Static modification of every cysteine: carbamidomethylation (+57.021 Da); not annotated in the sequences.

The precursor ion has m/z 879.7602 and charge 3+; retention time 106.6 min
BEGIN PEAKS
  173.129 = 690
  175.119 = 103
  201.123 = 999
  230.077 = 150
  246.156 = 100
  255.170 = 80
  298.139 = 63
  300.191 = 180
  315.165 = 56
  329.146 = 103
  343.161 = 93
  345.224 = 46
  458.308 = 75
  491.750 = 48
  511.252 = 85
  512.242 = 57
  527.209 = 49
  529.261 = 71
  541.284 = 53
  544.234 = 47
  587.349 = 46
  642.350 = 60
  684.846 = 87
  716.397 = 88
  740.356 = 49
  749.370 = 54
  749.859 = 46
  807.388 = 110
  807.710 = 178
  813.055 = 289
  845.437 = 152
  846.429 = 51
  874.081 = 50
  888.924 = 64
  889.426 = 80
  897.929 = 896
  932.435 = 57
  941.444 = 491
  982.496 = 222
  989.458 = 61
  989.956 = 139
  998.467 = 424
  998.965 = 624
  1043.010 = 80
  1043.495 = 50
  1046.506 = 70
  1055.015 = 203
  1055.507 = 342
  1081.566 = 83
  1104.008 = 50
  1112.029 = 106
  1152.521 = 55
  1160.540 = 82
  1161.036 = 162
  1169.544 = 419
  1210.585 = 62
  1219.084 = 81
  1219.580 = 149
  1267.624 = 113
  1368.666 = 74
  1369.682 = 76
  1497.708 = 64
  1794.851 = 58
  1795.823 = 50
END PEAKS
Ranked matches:
* SLVN(+0.98)NLNSPAEETGEVHEEELVAR: good, 85%
* SLVNN(+0.98)LNSPAEETGEVHEEELVAR: speculative, 10%
Positional isomers that this scan does not fully resolve.
PTMs: deamidation on N4
Chemical formula: C110H177N31O44
Monoisotopic mass: 2636.2566 Da
Bond coverage: 19 of 23
Source protein: Neurotensin/neuromedin N (NTS, P30990)
Location: 63-86
Protein's organism: Homo sapiens
Observed mass: 2636.259 Da
Residues whose order the peaks leave open: S1-L2, P9-E11, G14-E15
Peak labels for the leading candidate: a(2)+ at 173.129, y(1)+ at 175.119, b(2)+ at 201.123, int. N(+0.98)N at 230.077, y(2)+ at 246.156, int. PAE at 298.139, b(3)+ at 300.191, int. LNS at 315.165, int. VN(+0.98)N at 329.146, int. N(+0.98)NL at 343.161, y(3)+ at 345.224, y(4)+ at 458.308, y(8)++ at 491.750, b(5)-H2O+ at 511.252, b(5)-NH3+ at 512.242, b(5)+ at 529.261, y(9)++ at 541.284, y(5)+ at 587.349, b(6)+ at 642.350, y(12)++ at 684.846, y(6)+ at 716.397, y(13)-H2O++ at 740.356, y(13)++ at 749.370, y(22)+++ at 813.055, y(7)+ at 845.437, p-NH3+++ at 874.081, y(16)-H2O++ at 888.924, y(16)-NH3++ at 889.426, y(16)++ at 897.929, y(17)-H2O++ at 932.435, y(17)++ at 941.444, y(8)+ at 982.496, y(18)-H2O++ at 989.458, y(18)-NH3++ at 989.956, y(18)++ at 998.467, y(18)++ M+1 at 998.965, y(19)-NH3++ at 1046.506, y(19)++ at 1055.015, y(9)+ at 1081.566, y(20)++ at 1112.029, y(21)-H2O++ at 1160.540, y(21)-NH3++ at 1161.036, y(21)++ at 1169.544, y(22)++ at 1219.084, y(22)++ M+1 at 1219.580, y(11)+ at 1267.624, y(12)+ at 1368.666, y(13)+ at 1497.708, y(16)+ at 1794.851

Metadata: Species sampled: Homo sapiens. The technique used to fragment the peptides was HCD.